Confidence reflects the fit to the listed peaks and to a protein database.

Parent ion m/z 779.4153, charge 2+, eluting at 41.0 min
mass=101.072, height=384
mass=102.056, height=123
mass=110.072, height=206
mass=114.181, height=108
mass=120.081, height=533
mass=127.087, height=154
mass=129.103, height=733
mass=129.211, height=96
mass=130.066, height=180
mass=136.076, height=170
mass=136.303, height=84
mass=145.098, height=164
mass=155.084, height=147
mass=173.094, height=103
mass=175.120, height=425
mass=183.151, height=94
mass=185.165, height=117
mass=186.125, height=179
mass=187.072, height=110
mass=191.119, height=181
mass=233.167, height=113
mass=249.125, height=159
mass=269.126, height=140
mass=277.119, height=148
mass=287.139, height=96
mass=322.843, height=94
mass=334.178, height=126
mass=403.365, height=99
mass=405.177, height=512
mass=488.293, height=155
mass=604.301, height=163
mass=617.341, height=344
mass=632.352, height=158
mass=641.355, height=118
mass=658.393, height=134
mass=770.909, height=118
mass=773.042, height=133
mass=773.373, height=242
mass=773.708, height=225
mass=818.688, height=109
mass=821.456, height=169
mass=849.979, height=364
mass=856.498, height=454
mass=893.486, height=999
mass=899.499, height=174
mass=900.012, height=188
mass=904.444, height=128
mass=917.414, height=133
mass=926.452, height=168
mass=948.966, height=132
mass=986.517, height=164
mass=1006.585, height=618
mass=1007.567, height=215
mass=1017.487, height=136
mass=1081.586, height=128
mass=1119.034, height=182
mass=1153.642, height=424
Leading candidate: FEQFLLYEGQKR (prob. 0.90)
Modifications: none; Chemical formula: C73H108N18O20; Theoretical neutral mass: 1556.7987 Da; Matched intensity: 42%; Bonds covered: 7 of 11; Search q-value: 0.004; Termini: one end was not made by the enzyme; Stretches of unproven order: F1-E2, L6-Y7, G9-K11
Peak assignments:
* 175.120 = y1 +R
* 488.293 = y4 +GQK
* 617.341 = y5 +E
* 893.486 = y7 +LY
* 1006.585 = y8 +L
* 1153.642 = y9 +F
* 641.355 = y10++ +Q
* 277.119 = b2 +FE
* 405.177 = b3 +Q
* 632.352 = y10-H2O++
* 249.125 = a2
* 101.072 = Q immonium
* 102.056 = E immonium
* 120.081 = F immonium
* 136.076 = Y immonium

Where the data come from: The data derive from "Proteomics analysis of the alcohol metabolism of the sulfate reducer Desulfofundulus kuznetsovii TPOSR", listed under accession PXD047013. The sample was sourced from Desulfofundulus sp. TPOSR. Sample conditions: strain: TPOSR (DSM 110707); genome: GCF_011393055.1; material: cells; treatment: lactate (20 mM) as electron donor; time: mid-exponential phase. Proteolysis: trypsin. Spectra were recorded on Orbitrap Exploris 480 using HCD fragmentation.